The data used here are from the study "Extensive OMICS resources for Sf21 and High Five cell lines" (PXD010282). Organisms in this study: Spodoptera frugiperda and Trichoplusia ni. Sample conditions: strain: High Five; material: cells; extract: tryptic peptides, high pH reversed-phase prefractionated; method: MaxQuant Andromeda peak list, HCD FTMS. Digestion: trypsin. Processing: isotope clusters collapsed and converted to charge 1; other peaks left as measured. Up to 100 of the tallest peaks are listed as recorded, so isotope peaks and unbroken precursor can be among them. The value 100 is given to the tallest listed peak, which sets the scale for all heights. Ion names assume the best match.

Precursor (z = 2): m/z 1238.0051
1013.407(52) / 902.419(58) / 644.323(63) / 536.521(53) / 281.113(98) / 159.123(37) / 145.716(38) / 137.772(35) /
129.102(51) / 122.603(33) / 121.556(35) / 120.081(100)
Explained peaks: 281.113 y(2) +FD | 644.323 b(5) | 902.419 b(7) +EE | 120.081 Imm-F
Interpretation: EEKKEEEPEESDDDMGFGLFD
Probability correct: 0.60